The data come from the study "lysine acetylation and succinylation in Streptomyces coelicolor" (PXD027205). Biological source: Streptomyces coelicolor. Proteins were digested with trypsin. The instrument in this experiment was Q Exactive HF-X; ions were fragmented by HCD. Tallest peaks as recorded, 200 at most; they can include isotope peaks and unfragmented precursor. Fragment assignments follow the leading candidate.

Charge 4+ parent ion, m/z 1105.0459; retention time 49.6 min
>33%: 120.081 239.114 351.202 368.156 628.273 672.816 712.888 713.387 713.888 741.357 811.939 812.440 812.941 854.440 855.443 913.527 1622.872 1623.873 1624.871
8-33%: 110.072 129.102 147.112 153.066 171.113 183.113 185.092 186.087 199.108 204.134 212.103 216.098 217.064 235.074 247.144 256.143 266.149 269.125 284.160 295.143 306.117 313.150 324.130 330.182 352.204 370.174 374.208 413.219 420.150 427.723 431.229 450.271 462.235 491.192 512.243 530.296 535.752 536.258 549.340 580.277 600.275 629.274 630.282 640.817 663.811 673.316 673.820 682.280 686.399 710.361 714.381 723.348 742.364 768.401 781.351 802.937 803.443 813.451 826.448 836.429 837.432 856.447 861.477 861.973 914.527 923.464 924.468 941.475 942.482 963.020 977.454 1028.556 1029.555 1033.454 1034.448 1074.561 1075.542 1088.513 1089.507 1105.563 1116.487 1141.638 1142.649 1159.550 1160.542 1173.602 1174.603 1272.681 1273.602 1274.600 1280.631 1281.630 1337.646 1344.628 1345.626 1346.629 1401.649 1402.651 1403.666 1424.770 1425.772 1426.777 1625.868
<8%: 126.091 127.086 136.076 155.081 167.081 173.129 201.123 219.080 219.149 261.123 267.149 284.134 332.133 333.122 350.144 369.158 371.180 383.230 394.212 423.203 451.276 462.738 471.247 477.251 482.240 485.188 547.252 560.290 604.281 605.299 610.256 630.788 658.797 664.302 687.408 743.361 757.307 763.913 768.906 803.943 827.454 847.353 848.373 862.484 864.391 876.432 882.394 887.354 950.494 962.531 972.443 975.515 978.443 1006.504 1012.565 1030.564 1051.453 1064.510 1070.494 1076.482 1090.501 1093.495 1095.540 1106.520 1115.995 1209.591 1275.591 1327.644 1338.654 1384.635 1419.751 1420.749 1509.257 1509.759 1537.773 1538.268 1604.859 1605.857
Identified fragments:
* 147.112 = y1
* 204.134 = y2
* 351.202 = y3
* 450.271 = y4
* 549.340 = y5
* 686.399 = y6
* 913.527 = y8
* 1028.556 = y9
* 1141.638 = y10
* 1424.770 = y12
* 712.888 = y12++
* 1622.872 = y14
* 811.939 = y14++
* 861.477 = y15++
* 239.114 = b2
* 368.156 = b3
* 628.273 = b5
* 741.357 = b6
* 854.440 = b7
* 427.723 = b7++
* 941.475 = b8
* 1088.513 = b9
* 1159.550 = b10
* 580.277 = b10++
* 1344.628 = b12
* 672.816 = b12++
* 1401.649 = b13
* 129.102 = y1-H2O
* 1604.859 = y14-H2O
* 1605.857 = y14-NH3
* 802.937 = y14-H2O++
* 350.144 = b3-H2O
* 610.256 = b5-H2O
* 723.348 = b6-H2O
* 836.429 = b7-H2O
* 923.464 = b8-H2O
* 462.235 = b8-H2O++
* 1070.494 = b9-H2O
* 535.752 = b9-H2O++
* 1209.591 = b11-CH4SO
* 1280.631 = b12-CH4SO
* 663.811 = b12-H2O++
* 664.302 = b12-NH3++
* 1337.646 = b13-CH4SO
* 1115.995 = b21-NH3++
* 600.275 = a5
* 826.448 = a7
* 127.086 = GP-CO internal
* 155.081 = GP internal
* 171.113 = PT-CO internal
* 173.129 = LS-CO internal
* 183.113 = LS-H2O internal
* 186.087 = AN internal
* 199.108 = PT internal
* 201.123 = LS internal
* 212.103 = PN internal
* 216.098 = NT internal
* 217.064 = SM(+15.99)-H2O internal
* 219.080 = M(+15.99)A internal
* 219.149 = FV-CO internal
* 235.074 = SM(+15.99) internal
* 247.144 = FV internal
* 261.123 = PY internal
* 267.149 = FF-CO internal
* 269.125 = GPN internal
* 295.143 = FF internal
* 313.150 = PNT internal
* 333.122 = M(+15.99)AN internal
* 370.174 = GPNT internal
* 374.208 = PYL internal
* 394.212 = FFV internal
* 423.203 = QFF internal
* 482.240 = PTPW internal
* 110.072 = immonium H
* 120.081 = immonium F
* 126.091 = immonium K(ac)-NH3
* 136.076 = immonium Y
* 352.204 = y3 isotope
* 369.158 = b3 isotope
* 371.180 = GPNT internal isotope
* 451.276 = y4 isotope
* 462.738 = b8-H2O++ isotope
* 536.258 = b9-H2O++ isotope
* 629.274 = b5 isotope
* 630.282 = b5 2nd isotope
* 673.316 = b12++ isotope
* 673.820 = b12++ 2nd isotope
* 687.408 = y6 isotope
* 713.387 = y12++ isotope
* 713.888 = y12++ 2nd isotope
* 742.364 = b6 isotope
* 743.361 = b6 2nd isotope
* 803.443 = y14-H2O++ isotope
* 803.943 = y14-H2O++ 2nd isotope
* 812.440 = y14++ isotope
* 812.941 = y14++ 2nd isotope
* 827.454 = a7 isotope
* 837.432 = b7-H2O isotope
* 855.443 = b7 isotope
* 856.447 = b7 2nd isotope
* 861.973 = y15++ isotope
* 914.527 = y8 isotope
* 924.468 = b8-H2O isotope
* 942.482 = b8 isotope
* 1029.555 = y9 isotope
* 1030.564 = y9 2nd isotope
* 1089.507 = b9 isotope
* 1090.501 = b9 2nd isotope
* 1116.487 = b21-NH3++ isotope
* 1142.649 = y10 isotope
* 1281.630 = b12-CH4SO isotope
* 1338.654 = b13-CH4SO isotope
* 1345.626 = b12 isotope
* 1346.629 = b12 2nd isotope
* 1402.651 = b13 isotope
* 1403.666 = b13 2nd isotope
* 1425.772 = y12 isotope
* 1426.777 = y12 2nd isotope
* 1623.873 = y14 isotope
* 1624.871 = y14 2nd isotope
* 1625.868 = y14 3rd isotope
ID: HTEPYLLSM(+15.99)ANAGPNTN(+0.98)GSQFFVTTVPTPWLDGK(+42.01)HVVFGK
Certainty: 0.75
Other candidates: HTEPYLLSM(+15.99)ANAGPN(+0.98)TNGSQFFVTTVPTPWLDGK(+42.01)HVVFGK, probability 0.10